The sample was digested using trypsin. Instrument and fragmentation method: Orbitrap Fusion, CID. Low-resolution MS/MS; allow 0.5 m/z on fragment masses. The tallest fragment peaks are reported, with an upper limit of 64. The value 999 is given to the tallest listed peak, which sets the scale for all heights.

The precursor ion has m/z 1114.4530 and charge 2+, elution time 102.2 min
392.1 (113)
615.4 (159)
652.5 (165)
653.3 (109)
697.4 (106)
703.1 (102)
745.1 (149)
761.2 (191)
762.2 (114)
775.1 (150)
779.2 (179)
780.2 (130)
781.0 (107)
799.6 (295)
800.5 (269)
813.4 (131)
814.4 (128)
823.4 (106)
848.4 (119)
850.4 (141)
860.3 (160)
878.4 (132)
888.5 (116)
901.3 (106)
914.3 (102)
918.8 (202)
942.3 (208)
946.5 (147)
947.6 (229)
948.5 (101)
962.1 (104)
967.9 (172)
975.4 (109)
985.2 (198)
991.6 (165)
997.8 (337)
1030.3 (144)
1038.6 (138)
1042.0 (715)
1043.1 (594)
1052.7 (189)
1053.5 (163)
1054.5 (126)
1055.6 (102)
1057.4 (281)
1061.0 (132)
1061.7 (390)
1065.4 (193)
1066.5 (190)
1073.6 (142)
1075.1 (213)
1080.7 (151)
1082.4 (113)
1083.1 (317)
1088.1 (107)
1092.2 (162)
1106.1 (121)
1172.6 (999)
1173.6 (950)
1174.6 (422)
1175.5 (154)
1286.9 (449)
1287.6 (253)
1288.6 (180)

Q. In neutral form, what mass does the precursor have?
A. It comes to 2226.891 Da, via (m/z − 1.00728) × 2.

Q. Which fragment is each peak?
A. y5 = 652.5; y6 = 799.6; y7 = 946.5; y9 = 1172.6; y10 = 1286.9; b6 = 779.2; b7 = 942.3; b6-H2O = 761.2; a7 = 914.3; b6-H2O isotope = 762.2

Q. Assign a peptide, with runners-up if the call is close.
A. EEEDEM[+15.9949]YNPEFFYENVK
Reliability: high, 99%